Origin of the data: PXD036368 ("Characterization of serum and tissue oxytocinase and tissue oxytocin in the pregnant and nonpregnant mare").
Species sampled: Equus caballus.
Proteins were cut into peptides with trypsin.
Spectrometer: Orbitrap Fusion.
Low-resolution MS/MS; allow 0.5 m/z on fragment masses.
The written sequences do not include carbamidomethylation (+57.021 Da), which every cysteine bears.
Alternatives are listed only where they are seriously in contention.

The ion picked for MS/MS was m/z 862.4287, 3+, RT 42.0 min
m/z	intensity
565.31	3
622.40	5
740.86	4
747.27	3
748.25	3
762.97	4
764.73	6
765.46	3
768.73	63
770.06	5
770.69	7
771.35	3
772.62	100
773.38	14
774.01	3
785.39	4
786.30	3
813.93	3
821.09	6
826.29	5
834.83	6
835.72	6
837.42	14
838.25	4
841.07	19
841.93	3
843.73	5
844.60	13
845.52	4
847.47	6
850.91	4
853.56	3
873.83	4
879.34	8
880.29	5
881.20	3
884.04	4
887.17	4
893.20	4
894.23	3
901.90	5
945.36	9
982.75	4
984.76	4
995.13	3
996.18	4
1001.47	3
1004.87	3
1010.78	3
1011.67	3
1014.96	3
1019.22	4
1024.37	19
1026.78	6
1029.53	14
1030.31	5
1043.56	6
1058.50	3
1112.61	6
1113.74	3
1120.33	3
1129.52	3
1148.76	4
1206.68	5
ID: VLFKPGTTQIEELALCYGGM(ox)ADR [90%]
Calculated monoisotopic mass: 2584.2665 Da
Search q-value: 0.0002
Species: Equus caballus
Neutral mass: 2584.264 Da
Order not shown by the fragments: V1-T8, Q9-L13, Y17-R23
Marked peaks: y7 at 785.39, b8 at 844.60, b8 iso1 at 845.52, y8 at 945.36, y9 at 1058.50, y10 at 1129.52